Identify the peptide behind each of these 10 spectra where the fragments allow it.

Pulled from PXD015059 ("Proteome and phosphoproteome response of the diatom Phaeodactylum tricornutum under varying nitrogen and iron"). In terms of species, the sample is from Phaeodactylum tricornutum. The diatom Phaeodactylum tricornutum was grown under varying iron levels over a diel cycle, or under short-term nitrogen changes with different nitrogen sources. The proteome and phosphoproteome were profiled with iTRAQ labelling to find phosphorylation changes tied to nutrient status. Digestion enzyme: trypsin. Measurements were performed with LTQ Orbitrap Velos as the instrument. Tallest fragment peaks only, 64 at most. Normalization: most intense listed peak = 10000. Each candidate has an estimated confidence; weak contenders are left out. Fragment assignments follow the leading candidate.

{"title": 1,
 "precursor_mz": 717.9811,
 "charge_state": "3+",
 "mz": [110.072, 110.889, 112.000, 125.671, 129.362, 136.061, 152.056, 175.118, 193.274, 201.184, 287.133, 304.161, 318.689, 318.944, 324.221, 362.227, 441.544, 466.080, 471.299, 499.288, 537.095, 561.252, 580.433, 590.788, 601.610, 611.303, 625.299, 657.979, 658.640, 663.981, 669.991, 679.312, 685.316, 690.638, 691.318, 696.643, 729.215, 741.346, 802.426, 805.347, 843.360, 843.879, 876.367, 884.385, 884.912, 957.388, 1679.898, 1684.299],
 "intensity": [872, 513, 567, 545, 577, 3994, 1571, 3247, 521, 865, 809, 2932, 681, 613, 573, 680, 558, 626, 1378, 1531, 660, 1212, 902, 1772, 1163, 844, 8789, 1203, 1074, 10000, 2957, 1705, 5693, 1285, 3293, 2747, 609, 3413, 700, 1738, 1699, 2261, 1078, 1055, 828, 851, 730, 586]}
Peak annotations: imm(H) = 110.072 | y1 = 175.118 | y2-NH3 = 287.133 | y2 = 304.161 | b1 = 362.227 | a2 = 471.299 | b2 = 499.288 | y5 = 561.252 | b8 2+ = 590.788 | b9-H3PO4 2+ = 625.299 | p-H3PO4 3+ = 685.316 | p-CH4SO 3+ = 696.643 | y7-CH4SO = 741.346 | y7 = 805.347
Proposed sequence: [iTRAQ8plex]-GHHESGRDS[Phospho]PM[Oxidation]GAEER (0.90)
Calculated monoisotopic mass: 2150.9107 Da | Precursor mass error: +5.0 ppm | Residues whose order the peaks leave open: H3-D8, P10-M11, G12-E14

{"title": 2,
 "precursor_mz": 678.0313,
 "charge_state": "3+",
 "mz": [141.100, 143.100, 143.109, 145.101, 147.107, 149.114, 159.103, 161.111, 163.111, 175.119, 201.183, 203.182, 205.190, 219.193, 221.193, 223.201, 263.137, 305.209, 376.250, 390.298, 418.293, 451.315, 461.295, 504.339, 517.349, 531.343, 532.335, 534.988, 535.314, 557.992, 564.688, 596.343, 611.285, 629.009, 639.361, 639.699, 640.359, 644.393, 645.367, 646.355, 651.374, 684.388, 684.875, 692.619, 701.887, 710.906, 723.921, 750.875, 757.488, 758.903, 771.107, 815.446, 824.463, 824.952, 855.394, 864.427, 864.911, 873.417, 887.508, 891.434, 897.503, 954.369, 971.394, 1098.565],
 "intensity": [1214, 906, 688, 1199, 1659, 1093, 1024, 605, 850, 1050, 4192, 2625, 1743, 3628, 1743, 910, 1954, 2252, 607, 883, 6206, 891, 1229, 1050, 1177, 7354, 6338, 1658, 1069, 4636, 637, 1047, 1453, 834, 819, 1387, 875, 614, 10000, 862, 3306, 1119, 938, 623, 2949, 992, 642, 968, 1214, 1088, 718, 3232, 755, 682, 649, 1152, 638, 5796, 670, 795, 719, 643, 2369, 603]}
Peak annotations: y2 = 263.137 | intact tag = 305.209 | a1 = 390.298 | b1 = 418.293 | a2 = 504.339 | b4 2+ = 531.343 | b2 = 532.335 | internal NPK[iTRAQ8plex] = 644.393 | p-H3PO4 3+ = 645.367 | y10-H3PO4 2+ = 701.887 | b8 2+ = 723.921 | y10 2+ = 750.875 | y11-H3PO4 2+ = 758.903 | y8-H3PO4 = 873.417 | y8-NH3 = 954.369 | y8 = 971.394
Proposed sequence: [iTRAQ8plex]-LNPK[iTRAQ8plex]PSSNRS[Phospho]PF (0.80); or [iTRAQ8plex]-LNPK[iTRAQ8plex]PSS[Phospho]NRSPF (0.10); or another sequence or form (0.10)

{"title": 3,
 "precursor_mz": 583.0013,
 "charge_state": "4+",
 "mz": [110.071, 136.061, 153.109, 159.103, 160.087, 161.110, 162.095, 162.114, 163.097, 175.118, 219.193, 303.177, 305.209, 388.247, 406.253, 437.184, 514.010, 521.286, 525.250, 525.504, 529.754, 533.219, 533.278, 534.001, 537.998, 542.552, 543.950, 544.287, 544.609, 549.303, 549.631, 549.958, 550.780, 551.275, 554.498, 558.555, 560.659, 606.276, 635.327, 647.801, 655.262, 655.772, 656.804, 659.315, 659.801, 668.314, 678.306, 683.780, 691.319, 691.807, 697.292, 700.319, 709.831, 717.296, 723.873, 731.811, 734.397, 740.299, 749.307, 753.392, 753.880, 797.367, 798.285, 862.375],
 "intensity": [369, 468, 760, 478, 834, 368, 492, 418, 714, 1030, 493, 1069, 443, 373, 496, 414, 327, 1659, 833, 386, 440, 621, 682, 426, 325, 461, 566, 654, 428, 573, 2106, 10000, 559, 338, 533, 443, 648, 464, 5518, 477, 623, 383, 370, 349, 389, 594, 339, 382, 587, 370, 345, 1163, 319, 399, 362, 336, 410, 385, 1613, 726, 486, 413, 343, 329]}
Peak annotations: imm(H) = 110.071 | y1 = 175.118 | intact tag = 305.209 | b1 = 406.253 | y3 = 437.184 | b2 = 521.286 | b3 = 635.327 | y10-H3PO4 2+ = 655.262 | b4 = 734.397 | y12-H3PO4 2+ = 749.307 | y12 2+ = 798.285
Proposed sequence: [iTRAQ8plex]-TDNVSTTDRS[Phospho]T[Phospho]HLM[Oxidation]DR (0.25); or [iTRAQ8plex]-TDNVSTT[Phospho]DRS[Phospho]THLM[Oxidation]DR (0.15); or [iTRAQ8plex]-TDNVSTT[Phospho]DRST[Phospho]HLM[Oxidation]DR (0.10); or [iTRAQ8plex]-TDNVS[Phospho]TTDRS[Phospho]THLM[Oxidation]DR (0.10); or another sequence or form (0.40)

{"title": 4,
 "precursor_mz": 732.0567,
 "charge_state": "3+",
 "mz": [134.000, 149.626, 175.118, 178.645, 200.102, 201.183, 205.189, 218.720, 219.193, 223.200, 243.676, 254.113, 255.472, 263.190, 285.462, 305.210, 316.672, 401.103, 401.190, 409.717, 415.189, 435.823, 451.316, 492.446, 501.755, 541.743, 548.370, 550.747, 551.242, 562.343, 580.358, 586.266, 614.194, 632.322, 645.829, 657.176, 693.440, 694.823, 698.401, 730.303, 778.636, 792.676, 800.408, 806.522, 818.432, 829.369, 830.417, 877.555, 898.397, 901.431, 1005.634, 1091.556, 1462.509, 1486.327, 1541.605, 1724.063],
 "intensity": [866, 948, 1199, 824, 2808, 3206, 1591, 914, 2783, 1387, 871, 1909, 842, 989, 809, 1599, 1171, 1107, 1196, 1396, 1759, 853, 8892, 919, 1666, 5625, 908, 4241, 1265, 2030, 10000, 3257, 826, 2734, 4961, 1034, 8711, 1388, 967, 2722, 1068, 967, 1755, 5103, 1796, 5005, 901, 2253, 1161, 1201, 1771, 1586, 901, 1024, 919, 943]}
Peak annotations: internal AQ = 200.102 | intact tag = 305.210 | y1 = 451.316 | y2-H2O = 562.343 | y2 = 580.358 | b4-H3PO4 = 632.322 | y3 = 693.440 | b4 = 730.303 | y4 = 806.522 | b6-H3PO4 = 818.432 | b5 = 829.369 | y5 = 877.555 | b6-H2O = 898.397 | b9-H3PO4 = 1091.556
Proposed sequence: [iTRAQ8plex]-S[Phospho]SGNVSTTAQALLEK[iTRAQ8plex] (0.65); or [iTRAQ8plex]-SS[Phospho]GNVSTTAQALLEK[iTRAQ8plex] (0.35)

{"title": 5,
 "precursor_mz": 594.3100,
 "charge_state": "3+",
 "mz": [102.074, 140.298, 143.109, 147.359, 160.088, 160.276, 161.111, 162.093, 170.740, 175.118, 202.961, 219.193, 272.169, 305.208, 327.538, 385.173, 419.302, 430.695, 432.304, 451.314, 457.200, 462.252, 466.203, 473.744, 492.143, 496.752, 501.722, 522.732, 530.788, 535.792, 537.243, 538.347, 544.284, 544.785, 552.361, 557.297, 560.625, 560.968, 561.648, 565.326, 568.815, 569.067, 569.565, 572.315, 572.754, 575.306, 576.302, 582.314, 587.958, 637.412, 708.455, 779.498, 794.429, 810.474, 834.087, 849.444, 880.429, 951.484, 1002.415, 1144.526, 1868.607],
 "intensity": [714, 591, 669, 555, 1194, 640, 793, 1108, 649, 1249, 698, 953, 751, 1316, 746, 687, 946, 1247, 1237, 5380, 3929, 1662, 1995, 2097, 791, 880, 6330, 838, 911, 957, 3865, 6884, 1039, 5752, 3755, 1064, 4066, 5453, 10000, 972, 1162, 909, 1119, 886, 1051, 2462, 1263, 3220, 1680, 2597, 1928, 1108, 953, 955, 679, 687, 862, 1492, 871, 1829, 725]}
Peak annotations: y1 = 451.314 | y2 = 538.347 | p-H3PO4 3+ = 561.648 | y3 = 637.412 | y4 = 708.455 | y5 = 779.498 | b9 = 1144.526
Proposed sequence: [iTRAQ8plex]-SES[Phospho]ATAAAAVSK[iTRAQ8plex] (0.40); or [iTRAQ8plex]-S[Phospho]ESATAAAAVSK[iTRAQ8plex] (0.35); or [iTRAQ8plex]-SESAT[Phospho]AAAAVSK[iTRAQ8plex] (0.15)

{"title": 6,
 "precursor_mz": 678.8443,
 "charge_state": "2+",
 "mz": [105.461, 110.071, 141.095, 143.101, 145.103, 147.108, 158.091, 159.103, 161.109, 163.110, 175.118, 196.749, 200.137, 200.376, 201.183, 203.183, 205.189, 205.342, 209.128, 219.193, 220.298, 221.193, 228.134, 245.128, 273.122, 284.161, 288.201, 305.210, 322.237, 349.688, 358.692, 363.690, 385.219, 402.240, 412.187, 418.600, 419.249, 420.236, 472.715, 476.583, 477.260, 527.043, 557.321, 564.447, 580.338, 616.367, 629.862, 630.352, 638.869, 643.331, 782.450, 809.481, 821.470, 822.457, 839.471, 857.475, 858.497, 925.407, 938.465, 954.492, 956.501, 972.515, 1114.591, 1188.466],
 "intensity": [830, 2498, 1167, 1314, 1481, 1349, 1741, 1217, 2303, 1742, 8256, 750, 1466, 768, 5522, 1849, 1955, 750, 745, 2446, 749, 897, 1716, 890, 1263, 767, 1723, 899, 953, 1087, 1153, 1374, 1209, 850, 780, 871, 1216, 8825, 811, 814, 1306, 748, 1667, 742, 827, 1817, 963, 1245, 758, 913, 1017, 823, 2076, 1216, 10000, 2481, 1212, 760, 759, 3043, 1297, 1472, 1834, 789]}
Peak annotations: y1-NH3 = 158.091 | y1 = 175.118 | y2 = 288.201 | intact tag = 305.210 | y3-NH3 = 385.219 | y3 = 402.240 | b1 = 420.236 | b2 = 477.260 | y5 = 616.367 | p-H3PO4 2+ = 629.862 | b4-H3PO4 = 643.331 | y7-H3PO4 = 782.450 | y8-H3PO4 = 839.471 | b6-H3PO4 = 857.475
Proposed sequence: [iTRAQ8plex]-DGPS[Phospho]TLNLR (0.95)
Calculated monoisotopic mass: 1355.6753 Da | Precursor mass error: -0.9 ppm | Residues whose order the peaks leave open: P3-S4, T5-L6

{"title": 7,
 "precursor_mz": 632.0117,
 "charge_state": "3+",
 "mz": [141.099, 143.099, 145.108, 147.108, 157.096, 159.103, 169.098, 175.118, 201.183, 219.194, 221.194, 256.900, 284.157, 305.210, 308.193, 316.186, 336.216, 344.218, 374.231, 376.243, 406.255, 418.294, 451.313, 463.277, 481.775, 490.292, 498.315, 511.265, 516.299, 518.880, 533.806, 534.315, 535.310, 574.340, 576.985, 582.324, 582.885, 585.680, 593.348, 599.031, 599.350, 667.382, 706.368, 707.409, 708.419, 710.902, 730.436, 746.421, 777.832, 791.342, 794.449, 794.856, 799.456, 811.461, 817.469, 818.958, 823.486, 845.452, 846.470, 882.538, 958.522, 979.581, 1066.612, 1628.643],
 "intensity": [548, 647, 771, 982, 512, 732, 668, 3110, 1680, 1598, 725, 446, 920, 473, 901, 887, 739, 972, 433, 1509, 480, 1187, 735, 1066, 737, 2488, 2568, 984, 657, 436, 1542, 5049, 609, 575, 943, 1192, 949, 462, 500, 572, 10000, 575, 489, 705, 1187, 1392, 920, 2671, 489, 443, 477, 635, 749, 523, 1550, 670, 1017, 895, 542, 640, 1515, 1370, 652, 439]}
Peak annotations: internal VG = 157.096 | y1 = 175.118 | internal PVS = 284.157 | intact tag = 305.210 | y6 2+ = 336.216 | b1 = 376.243 | b2 = 463.277 | y10-H3PO4 2+ = 490.292 | y4-NH3 = 498.315 | b3-H2O = 516.299 | y11-H3PO4 2+ = 533.806 | b3 = 534.315 | p-H3PO4 3+ = 599.350 | y14-H3PO4 2+ = 667.382 | y15-H3PO4 2+ = 710.902 | b5 = 730.436 | b6-H2O = 799.456 | b15-H3PO4 2+ = 811.461 | b6 = 817.469 | y10-H3PO4 = 979.581 | y11-H3PO4 = 1066.612
Proposed sequence: [iTRAQ8plex]-ASAPVSPAAS[Phospho]VGALRR (0.99)
Calculated monoisotopic mass: 1893.0140 Da | Precursor mass error: -0.4 ppm | Residues whose order the peaks leave open: P4-V5, P7-S10, V11-R15

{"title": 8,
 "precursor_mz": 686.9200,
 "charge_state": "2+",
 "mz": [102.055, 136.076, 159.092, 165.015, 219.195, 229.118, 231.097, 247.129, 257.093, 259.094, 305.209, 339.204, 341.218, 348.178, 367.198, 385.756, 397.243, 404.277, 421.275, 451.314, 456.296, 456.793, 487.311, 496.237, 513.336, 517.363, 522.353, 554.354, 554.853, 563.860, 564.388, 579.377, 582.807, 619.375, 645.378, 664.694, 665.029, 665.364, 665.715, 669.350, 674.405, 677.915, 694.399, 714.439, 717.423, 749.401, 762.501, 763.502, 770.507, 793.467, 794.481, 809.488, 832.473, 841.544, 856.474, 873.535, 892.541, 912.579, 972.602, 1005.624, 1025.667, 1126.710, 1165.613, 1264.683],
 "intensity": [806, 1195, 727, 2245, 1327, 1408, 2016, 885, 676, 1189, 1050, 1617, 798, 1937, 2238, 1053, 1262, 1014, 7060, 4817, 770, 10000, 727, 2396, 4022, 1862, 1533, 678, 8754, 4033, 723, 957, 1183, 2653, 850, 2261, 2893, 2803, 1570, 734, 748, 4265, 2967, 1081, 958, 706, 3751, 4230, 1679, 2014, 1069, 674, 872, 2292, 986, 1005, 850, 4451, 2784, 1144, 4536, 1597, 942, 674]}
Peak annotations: imm(E) = 102.055 | y2-H2O = 229.118 | y2 = 247.129 | y3 = 348.178 | b1 = 404.277 | b2 = 517.363 | p-H2O 2+ = 677.915 | b5 = 770.507 | b6 = 841.544 | y9 = 856.474 | b7 = 912.579 | b8 = 1025.667 | b9 = 1126.710
Proposed sequence: [iTRAQ8plex]-VLPGVAALTEV (0.99)
Calculated monoisotopic mass: 1371.8280 Da | Precursor mass error: -1.9 ppm | Residues whose order the peaks leave open: P3-V5, E10-V11

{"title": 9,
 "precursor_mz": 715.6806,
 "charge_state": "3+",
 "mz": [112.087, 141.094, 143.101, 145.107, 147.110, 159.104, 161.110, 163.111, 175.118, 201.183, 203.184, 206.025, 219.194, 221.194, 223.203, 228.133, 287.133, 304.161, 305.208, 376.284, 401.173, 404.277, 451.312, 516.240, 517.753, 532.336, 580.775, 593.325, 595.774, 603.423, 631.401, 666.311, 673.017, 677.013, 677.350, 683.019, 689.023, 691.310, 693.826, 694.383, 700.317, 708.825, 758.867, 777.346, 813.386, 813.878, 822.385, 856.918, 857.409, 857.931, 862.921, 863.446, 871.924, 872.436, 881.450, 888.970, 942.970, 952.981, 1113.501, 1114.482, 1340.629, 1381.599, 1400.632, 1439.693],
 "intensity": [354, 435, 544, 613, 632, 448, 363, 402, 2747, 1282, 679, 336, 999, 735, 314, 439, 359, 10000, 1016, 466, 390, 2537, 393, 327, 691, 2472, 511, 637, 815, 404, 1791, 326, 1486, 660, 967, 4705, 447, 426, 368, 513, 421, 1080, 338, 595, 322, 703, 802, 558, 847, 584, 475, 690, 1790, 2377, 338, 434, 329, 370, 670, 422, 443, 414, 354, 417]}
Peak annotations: imm(R-NH3) = 112.087 | y1 = 175.118 | internal QV = 228.133 | y2-NH3 = 287.133 | y2 = 304.161 | intact tag = 305.208 | a1 = 376.284 | y3-H2O = 401.173 | b1 = 404.277 | y4 = 516.240 | y8 2+ = 517.753 | b2 = 532.336 | y10-H3PO4 2+ = 595.774 | a3 = 603.423 | b3 = 631.401 | p-H3PO4 3+ = 683.019 | y12-H3PO4 2+ = 708.825 | y6 = 777.346 | y14-H3PO4 2+ = 822.385 | b13-H3PO4 2+ = 872.436
Proposed sequence: [iTRAQ8plex]-VQVPESS[Phospho]TRFNPDER (0.55); or [iTRAQ8plex]-VQVPES[Phospho]STRFNPDER (0.40)

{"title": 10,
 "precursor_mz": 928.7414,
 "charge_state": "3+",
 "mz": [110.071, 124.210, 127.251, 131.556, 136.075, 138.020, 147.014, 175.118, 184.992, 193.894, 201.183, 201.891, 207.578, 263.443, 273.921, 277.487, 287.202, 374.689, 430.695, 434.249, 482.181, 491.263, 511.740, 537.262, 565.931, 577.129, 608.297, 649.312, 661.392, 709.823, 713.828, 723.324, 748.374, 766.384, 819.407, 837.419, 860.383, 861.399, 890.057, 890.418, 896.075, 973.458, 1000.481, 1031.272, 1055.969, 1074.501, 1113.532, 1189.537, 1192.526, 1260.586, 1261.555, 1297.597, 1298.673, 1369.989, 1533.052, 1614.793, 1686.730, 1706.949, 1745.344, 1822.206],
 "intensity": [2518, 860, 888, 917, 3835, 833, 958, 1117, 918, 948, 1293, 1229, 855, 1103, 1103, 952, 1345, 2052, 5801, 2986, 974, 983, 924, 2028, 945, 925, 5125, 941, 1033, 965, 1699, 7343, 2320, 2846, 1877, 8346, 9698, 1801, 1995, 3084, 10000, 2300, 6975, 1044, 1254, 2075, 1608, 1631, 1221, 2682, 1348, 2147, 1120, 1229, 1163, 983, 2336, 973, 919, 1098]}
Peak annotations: imm(H) = 110.071 | imm(Y) = 136.075 | y1 = 175.118 | y8 2+ = 430.695 | b1 = 434.249 | y5 = 537.262 | y6 = 608.297 | y7 = 723.324 | b5-H2O = 748.374 | b5 = 766.384 | b6-H2O = 819.407 | b6 = 837.419 | y8 = 860.383 | p-H3PO4 3+ = 896.075 | y9 = 973.458 | b7 = 1000.481 | y10 = 1074.501 | y11 = 1189.537 | y12 = 1260.586 | b10-H3PO4 = 1297.597 | y16-H3PO4 = 1686.730
Proposed sequence: [iTRAQ8plex]-EGSTSAYIS[Phospho]DEADTLHDASSTSR (0.99)
Calculated monoisotopic mass: 2783.2078 Da | Precursor mass error: -1.9 ppm | Residues whose order the peaks leave open: G2-S5, I8-E11, S19-S22